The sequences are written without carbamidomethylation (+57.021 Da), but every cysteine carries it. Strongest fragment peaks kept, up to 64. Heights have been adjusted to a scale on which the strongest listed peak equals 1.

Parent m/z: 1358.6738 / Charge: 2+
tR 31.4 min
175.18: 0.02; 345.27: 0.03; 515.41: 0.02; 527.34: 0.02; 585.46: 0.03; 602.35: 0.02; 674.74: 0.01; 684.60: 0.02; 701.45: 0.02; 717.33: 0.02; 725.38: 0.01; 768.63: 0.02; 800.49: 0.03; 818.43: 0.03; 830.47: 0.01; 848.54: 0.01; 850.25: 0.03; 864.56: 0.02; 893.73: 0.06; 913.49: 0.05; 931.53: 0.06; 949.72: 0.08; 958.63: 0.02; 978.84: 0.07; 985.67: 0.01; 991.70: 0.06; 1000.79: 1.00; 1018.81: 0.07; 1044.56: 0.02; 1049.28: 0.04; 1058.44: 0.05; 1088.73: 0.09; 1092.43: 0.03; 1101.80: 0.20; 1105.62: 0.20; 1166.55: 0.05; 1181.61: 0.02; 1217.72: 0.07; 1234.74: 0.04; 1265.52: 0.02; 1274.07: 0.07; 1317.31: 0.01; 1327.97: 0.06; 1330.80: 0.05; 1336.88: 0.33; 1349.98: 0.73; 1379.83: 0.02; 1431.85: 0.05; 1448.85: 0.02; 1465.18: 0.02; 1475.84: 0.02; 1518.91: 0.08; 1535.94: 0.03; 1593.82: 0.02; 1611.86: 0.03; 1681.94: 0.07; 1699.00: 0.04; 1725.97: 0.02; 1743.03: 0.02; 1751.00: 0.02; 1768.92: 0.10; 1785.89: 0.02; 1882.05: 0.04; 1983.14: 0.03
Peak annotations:
- y1, 175.18
- b8-18, 800.49
- b8, 818.43
- y15^2, 850.25
- y16^2, 893.73
- b9-18, 913.49
- b9, 931.53
- y18-18^2, 991.70
- y18^2, 1000.79
- y9, 1018.81
- y19-18^2, 1049.28
- y19^2, 1058.44
- y10-17, 1088.73
- y20^2, 1101.80
- y10, 1105.62
- y21^2, 1166.55
- y11-17, 1217.72
- y11, 1234.74
- y23^2, 1274.07
- y12-17, 1330.80
- prec-18^2, 1349.98
- y13-17, 1431.85
- y13, 1448.85
- y14-17, 1518.91
- y14, 1535.94
- b15-18, 1593.82
- b15, 1611.86
- y16-17, 1768.92
- y17-17, 1882.05
- y18-17, 1983.14
Proposed peptide: AVSQESDTLSYSTIESPGYVGTIRR
Estimated confidence: 99%
PTMs: none; Calculated mass: 2715.3352 Da; Precursor error: -0.8 ppm; Matched intensity: 75%; Observed mass: 2715.333 Da; Order not shown by the fragments: A1-V2, S3-Q4, T13-I14, P17-R24

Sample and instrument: Sample conditions: run type: fraction series; organism: Candidatus Nanohaloarchaeum antarcticus with Halorubrum lacusprofundi (enrichment co-culture); material: cells (whole cell protein extract); extract: SDS-PAGE gel slice, in-gel trypsin digest; fraction: gel slice below 52 kDa. enzyme=trypsin. Mass spectrometer: Orbitrap Fusion Lumos. Fragments were measured at unit resolution, so match them within 0.5 m/z.